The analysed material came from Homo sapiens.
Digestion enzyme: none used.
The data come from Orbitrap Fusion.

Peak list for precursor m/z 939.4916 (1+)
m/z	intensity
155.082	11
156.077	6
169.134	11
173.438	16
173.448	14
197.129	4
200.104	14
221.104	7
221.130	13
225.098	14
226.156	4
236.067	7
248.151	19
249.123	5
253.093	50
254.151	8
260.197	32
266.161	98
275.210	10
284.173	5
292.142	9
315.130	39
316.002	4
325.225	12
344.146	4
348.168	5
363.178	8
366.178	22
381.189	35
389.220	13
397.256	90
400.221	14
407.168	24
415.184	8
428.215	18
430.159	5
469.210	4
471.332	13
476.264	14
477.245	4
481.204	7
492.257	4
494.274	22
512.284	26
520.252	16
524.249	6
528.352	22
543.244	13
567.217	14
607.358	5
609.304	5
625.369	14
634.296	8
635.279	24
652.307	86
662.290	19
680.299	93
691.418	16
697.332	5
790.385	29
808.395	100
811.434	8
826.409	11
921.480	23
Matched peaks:
- b8, 808.40
- int(HK), 266.16
- b7, 680.30
- y3, 397.26
- a7, 652.31
- int(DH), 253.09
- b4, 315.13
- int(DHK), 381.19
- y2, 260.20
- b8-H2O, 790.39
- y4, 512.28
- parent-H2O, 921.48
- int(IDH), 366.18
- y4-H2O, 494.27
- b7-H2O, 662.29
- b5, 428.22
- y5, 625.37
- int(DH-CO), 225.10
- a5, 400.22
- b3, 200.10
- b6, 543.24
- int(ADID), 415.18
- y7, 811.43
- int(DIDH), 481.20
- y5-H2O, 607.36
- int(DID), 344.15
Proposed peptide: GAADIDHKL - 0.99
Modifications: none; Molecular formula: C40H66N12O14; Precursor mass error: +2.3 ppm; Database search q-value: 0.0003; From protein: Splicing factor 3B subunit 1 (SF3B1, O75533); Residues: 880-888; Protein's organism: Homo sapiens; Measured neutral mass: 938.484 Da; Residues whose order the peaks leave open: G1-A2